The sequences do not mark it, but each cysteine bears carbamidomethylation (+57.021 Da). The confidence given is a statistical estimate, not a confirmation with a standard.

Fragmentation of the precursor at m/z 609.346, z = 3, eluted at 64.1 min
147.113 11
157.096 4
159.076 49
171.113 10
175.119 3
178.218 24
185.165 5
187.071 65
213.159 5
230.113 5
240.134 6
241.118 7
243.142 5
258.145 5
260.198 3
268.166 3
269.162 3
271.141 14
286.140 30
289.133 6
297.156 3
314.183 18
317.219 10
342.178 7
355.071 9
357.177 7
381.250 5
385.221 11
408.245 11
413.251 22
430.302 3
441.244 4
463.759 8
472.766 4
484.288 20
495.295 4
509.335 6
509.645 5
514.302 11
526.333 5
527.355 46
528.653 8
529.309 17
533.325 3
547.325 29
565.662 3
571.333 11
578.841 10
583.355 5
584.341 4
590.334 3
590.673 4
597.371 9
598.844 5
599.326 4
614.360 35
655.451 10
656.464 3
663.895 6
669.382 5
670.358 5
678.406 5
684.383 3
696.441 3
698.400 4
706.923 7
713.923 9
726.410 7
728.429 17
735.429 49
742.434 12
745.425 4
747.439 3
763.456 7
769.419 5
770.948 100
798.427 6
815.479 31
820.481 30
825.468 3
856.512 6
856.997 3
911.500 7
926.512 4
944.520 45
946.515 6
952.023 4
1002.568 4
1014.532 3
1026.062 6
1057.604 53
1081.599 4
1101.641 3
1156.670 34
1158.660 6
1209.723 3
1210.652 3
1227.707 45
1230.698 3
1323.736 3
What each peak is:
  147.11 y1
  260.20 y2
  317.22 y3
  430.30 y4
  527.36 y5
  655.45 y6
  815.48 y7
  408.25 y7^2
  944.52 y8
  472.77 y8^2
  1057.60 y9
  529.31 y9^2
  1156.67 y10
  578.84 y10^2
  1227.71 y11
  614.36 y11^2
  735.43 y12^2
  770.95 y13^2
  514.30 y13^3
  820.48 y14^2
  547.33 y14^3
  187.07 b2
  286.14 b3
  357.18 b4
  670.36 b6
  769.42 b7
  926.51 y8-H2O
  463.76 y8-H2O^2
  159.08 a2
  258.15 a3
  171.11 internal AV
  185.17 internal VL-CO
  213.16 internal VL
  268.17 internal PLG
  289.13 internal CK
  314.18 internal AK[GG]
  381.25 internal PLGI
  385.22 internal AK[GG]A
  413.25 internal VAK[GG]
  484.29 internal AVAK[GG]
  526.33 internal K[GG]AVL
Peptide call: DAVAK[GG]AVLECKPLGIK
Certainty: near certain
Modifications: a diglycine remnant of ubiquitin on K5; Elemental formula: C80H140N22O24S; Intensity explained: 72%; Bond coverage: 14 of 15; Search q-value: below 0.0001; Taxon: Homo sapiens; Precursor neutral mass: 1825.016 Da; Residues the ladder does not order: D1-A2

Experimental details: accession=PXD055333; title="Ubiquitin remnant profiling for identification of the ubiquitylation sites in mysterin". Organism: Homo sapiens. Conditions of this sample: strain: HEK293T; material: cells; genotype: mysterin RING finger and RZ finger mutant (H4014N/H4509A) overexpression; extract: K-ε-GG ubiquitin remnant peptide enrichment. The proteins had been digested by trypsin. Instrument: Orbitrap Fusion Lumos (fragmentation by HCD).